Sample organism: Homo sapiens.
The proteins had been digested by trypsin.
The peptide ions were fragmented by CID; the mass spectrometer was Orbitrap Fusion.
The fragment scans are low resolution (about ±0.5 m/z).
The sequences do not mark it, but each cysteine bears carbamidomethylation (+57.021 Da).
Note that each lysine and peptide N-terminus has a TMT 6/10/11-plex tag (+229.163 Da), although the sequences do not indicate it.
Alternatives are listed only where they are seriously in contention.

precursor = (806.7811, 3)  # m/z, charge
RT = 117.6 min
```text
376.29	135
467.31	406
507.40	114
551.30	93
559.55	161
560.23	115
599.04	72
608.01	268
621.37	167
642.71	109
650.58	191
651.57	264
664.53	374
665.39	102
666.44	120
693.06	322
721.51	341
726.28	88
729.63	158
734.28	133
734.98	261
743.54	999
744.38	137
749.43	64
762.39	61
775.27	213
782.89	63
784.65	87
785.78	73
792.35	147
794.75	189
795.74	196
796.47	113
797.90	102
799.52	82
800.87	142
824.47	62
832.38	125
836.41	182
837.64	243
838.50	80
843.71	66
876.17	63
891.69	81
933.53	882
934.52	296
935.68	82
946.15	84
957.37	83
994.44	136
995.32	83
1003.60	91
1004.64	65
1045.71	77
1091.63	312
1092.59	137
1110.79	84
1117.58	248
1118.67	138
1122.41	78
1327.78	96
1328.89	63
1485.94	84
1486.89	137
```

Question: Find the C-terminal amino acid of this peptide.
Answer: Lysine, K.

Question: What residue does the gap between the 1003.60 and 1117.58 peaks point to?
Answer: They sit 113.98 apart, and that matches asparagine (N) (residue mass 114.04).

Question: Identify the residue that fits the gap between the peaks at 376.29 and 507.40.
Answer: Gap 131.11: methionine (M), residue mass 131.04.

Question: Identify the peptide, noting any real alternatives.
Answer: VREEIFNPLGTPSQNMK
How sure: 99%

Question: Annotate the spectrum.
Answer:
376.29,y1
467.31,b2-H2O or y6^2
507.40,y2
559.55,b7^2
599.04,b8-H2O^2
608.01,b8^2
621.37,y3
651.57,y10^2
664.53,b9^2
693.06,b10^2
743.54,b11^2
749.43,y4
782.89,b12-H2O^2
792.35,b12^2
800.87,parent-H2O^3
836.41,y5
933.53,y6
934.52,y6 iso1
1003.60,b6
1004.64,b6 iso1
1045.71,y16^2
1091.63,y8
1092.59,y8 iso1
1117.58,b7
1118.67,b7 iso1
1327.78,b9
1328.89,b9 iso1
1485.94,b11

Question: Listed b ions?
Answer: b6, b7, b8, b9, b10, b11 and b12.